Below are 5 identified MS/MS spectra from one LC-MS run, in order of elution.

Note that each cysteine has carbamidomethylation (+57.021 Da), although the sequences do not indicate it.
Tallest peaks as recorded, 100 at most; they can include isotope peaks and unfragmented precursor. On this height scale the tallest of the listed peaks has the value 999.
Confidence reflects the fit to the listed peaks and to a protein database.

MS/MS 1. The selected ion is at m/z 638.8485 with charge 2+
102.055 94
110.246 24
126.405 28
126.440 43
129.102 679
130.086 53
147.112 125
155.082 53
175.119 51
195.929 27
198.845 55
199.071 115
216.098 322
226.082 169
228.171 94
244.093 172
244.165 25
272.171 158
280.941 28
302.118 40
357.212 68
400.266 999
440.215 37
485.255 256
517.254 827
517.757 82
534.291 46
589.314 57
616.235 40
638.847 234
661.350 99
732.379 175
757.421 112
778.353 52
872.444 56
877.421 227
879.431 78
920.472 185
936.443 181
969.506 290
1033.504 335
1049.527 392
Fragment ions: 147.112 is y1 +K | 400.266 is y3 +PR | 757.421 is y6 +IED | 1049.527 is y8 +EY | 589.314 is y9++ +K | 228.171 is b2 +VK | 357.212 is b3 +E | 877.421 is b7 | 129.102 is y1-H2O | 130.086 is y1-NH3 | 638.847 is precursor++ | 534.291 is internal-KEYI | 102.055 is imm. E
Proposed peptide: VKEYIEDPRK
Confidence: 99%
Other contenders: none found
Protein: dihydrolipoyllysine-residue succinyltransferase (SMACR_08326, A0A8S8ZL88)
Protein positions: 405-414
Likely also present: NEPGM(+15.99)ANESAIK (2+, m/z 638.79): 244.093 is b2 | 616.235 is b6 | 661.350 is y6 | 936.443 is y9 | 1033.504 is y10

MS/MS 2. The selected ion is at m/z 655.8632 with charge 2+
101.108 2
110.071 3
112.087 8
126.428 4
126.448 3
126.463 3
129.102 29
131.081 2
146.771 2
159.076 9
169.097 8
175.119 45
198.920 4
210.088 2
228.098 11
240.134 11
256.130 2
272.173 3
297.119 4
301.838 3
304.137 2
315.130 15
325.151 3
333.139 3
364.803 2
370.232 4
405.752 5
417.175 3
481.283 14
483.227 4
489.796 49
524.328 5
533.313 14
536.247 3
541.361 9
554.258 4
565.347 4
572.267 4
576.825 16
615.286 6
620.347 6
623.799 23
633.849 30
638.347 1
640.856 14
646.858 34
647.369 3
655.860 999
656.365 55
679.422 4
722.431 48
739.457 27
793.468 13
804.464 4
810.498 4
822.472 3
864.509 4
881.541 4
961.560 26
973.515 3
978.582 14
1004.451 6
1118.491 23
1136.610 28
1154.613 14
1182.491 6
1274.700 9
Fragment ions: 175.119 is y1 +R | 541.361 is y4 +PLR | 739.457 is y6 +PT | 370.232 is y6++ | 810.498 is y7 +A | 405.752 is y7++ | 881.541 is y8 +A | 978.582 is y9 +P | 489.796 is y9++ | 533.313 is y10++ +S | 576.825 is y11++ +S | 620.347 is y12++ +S | 159.076 is b2 +AS | 333.139 is b4 +SS | 572.267 is b7 +PAA | 1136.610 is b12 | 524.328 is y4-NH3 | 722.431 is y6-NH3 | 793.468 is y7-NH3 | 864.509 is y8-NH3 | 961.560 is y9-NH3 | 481.283 is y9-NH3++ | 228.098 is b3-H2O | 315.130 is b4-H2O | 483.227 is b6-H2O | 554.258 is b7-H2O | 131.081 is a2 | 646.858 is precursor-H2O++ | 655.860 is precursor++ | 169.097 is internal-PA | 240.134 is internal-PAA | 256.130 is internal-SPA | 565.347 is internal-PTPLR | 112.087 is imm. R-NH3 | 656.365 is precursor++ iso1
Proposed peptide: ASSSPAAPTPLRR
Confidence: 99%
Other contenders: none found
Protein: HECT-type E3 ubiquitin transferase (SMACR_06263, A0A8S8ZDN5)
Protein positions: 311-323

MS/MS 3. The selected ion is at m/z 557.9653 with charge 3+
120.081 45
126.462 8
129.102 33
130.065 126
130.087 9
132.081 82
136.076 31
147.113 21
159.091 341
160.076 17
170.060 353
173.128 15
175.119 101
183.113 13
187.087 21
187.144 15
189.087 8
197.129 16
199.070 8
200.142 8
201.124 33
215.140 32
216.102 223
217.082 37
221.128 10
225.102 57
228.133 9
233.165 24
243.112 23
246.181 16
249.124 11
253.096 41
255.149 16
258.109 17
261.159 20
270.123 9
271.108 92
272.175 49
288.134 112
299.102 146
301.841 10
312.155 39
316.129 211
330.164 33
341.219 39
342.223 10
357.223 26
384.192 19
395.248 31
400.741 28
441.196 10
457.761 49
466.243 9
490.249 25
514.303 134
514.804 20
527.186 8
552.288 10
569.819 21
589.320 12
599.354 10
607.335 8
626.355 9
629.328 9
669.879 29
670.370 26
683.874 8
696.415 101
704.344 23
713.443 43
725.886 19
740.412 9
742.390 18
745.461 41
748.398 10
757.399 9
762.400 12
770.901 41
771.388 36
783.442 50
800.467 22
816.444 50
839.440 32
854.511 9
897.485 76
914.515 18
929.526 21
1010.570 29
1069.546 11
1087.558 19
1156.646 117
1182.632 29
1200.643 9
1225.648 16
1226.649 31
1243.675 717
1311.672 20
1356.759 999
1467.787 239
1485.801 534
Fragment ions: 175.119 is y1 +R | 713.443 is y6 | 357.223 is y6++ | 800.467 is y7 +S | 400.741 is y7++ | 914.515 is y8 +N | 457.761 is y8++ | 514.303 is y9++ +L | 1156.646 is y10 +E | 1243.675 is y11 +S | 1356.759 is y12 +I | 1485.801 is y13 +E | 316.129 is b2 +WE | 696.415 is y6-NH3 | 783.442 is y7-NH3 | 897.485 is y8-NH3 | 1010.570 is y9-NH3 | 569.819 is y10-H2O++ | 1226.649 is y11-NH3 | 669.879 is y12-H2O++ | 670.370 is y12-NH3++ | 1467.787 is y13-H2O | 288.134 is a2 | 552.288 is precursor-NH3+++ | 173.128 is internal-IS-CO | 183.113 is internal-IS-H2O | 189.087 is internal-SE-CO | 199.070 is internal-SE-H2O | 201.124 is internal-IS | 217.082 is internal-SE | 228.133 is internal-LN | 312.155 is internal-EIS-H2O | 330.164 is internal-EIS | 159.091 is imm. W | 514.804 is y9++ iso1
Proposed peptide: WEISELNSPTALRR
Confidence: 99%
Other contenders: none found
Protein: PX domain-containing protein (SMACR_01604, A0A8S9A2C1)
Protein positions: 103-116

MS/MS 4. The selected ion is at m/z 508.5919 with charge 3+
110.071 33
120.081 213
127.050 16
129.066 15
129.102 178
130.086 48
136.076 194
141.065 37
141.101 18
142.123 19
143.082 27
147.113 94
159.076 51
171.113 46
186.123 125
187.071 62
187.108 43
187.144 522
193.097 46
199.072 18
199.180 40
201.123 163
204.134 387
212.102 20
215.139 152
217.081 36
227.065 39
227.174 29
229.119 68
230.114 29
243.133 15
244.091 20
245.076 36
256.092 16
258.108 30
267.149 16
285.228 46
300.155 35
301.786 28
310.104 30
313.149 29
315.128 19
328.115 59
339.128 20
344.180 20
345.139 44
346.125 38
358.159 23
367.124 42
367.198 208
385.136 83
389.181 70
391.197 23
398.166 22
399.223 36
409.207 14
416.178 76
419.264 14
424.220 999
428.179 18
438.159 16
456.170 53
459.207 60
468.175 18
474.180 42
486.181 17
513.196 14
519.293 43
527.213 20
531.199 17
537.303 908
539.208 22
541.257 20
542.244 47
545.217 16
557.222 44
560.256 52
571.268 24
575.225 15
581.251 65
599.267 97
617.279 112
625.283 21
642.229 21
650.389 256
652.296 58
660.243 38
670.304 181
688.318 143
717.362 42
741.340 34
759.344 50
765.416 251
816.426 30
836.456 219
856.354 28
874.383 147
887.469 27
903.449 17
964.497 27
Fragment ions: 147.113 is y1 +K | 204.134 is y2 +G | 367.198 is y3 +Y | 424.220 is y4 +G | 537.303 is y5 +L | 650.389 is y6 +I | 765.416 is y7 +D | 836.456 is y8 +A | 964.497 is y10 +GA | 215.139 is b2 +TI | 344.180 is b3 +E | 459.207 is b4 +D | 560.256 is b5 +T | 617.279 is b6 +G | 688.318 is b7 +A | 759.344 is b8 +A | 874.383 is b9 +D | 129.102 is y1-H2O | 130.086 is y1-NH3 | 186.123 is y2-H2O | 187.108 is y2-NH3 | 542.244 is b5-H2O | 599.267 is b6-H2O | 670.304 is b7-H2O | 741.340 is b8-H2O | 187.144 is a2 | 129.066 is internal-GA | 141.065 is internal-TG-H2O | 143.082 is internal-AA | 159.076 is internal-TG | 171.113 is internal-LG | 187.071 is internal-AD | 199.072 is internal-DT-H2O | 199.180 is internal-IL-CO | 201.123 is internal-DI-CO | 212.102 is internal-TGA-H2O | 217.081 is internal-DT | 227.065 is internal-ED-H2O | 227.174 is internal-IL | 229.119 is internal-DI | 230.114 is internal-TGA | 243.133 is internal-IE | 245.076 is internal-ED | 258.108 is internal-AAD | 300.155 is internal-ADI | 315.128 is internal-GAAD | 328.115 is internal-EDT-H2O | 345.139 is internal-DTGA | 346.125 is internal-EDT | 358.159 is internal-IED | 391.197 is internal-LGYG | 399.223 is internal-DILG | 136.076 is imm. Y
Proposed peptide: TIEDTGAADILGYGK
Confidence: 99%
Other contenders: none found
Protein: Peptidase A1 domain-containing protein (SMACR_03889, A0A8S8ZQ20)
Protein positions: 138-152

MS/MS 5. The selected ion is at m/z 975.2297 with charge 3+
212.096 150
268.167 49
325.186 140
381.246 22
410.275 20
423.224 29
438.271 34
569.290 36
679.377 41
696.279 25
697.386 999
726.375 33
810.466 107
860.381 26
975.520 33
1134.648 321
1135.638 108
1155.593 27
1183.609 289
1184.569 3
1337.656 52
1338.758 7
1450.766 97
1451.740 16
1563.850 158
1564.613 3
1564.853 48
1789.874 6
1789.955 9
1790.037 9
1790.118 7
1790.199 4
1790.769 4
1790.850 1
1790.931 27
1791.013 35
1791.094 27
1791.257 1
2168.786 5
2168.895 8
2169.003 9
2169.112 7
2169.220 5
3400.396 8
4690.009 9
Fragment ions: 697.386 is y6 | 810.466 is y7 +I | 1134.648 is y10 +PNI | 1183.609 is b10 | 1450.766 is b13 +PGL | 1563.850 is b14 +L | 679.377 is y6-H2O | 268.167 is internal-LPG | 325.186 is internal-LPN | 381.246 is internal-LLPG | 423.224 is internal-PPEV | 438.271 is internal-ILPN | 1564.853 is b14 iso1
Proposed peptide: DAPIYYHPLLPGLLILPNIIPPEVQK
Confidence: 90%
Other contenders: none found
Protein: mRNA N(6)-methyladenine demethylase (SMACR_03476, A0A8S8ZQA7)
Protein positions: 82-107

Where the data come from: The analysed material came from Sordaria macrospora. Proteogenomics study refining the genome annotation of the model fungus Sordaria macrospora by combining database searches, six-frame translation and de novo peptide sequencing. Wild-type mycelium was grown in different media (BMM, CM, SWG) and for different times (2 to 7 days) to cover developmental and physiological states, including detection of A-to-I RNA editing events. Conditions of this sample: strain: R19027 (wild type); genotype: wild type; genome: PRJNA391581; material: mycelium; time: 7 days; medium: BMM liquid medium; method: trypsin digestion, pH 8. The proteins had been digested by trypsin.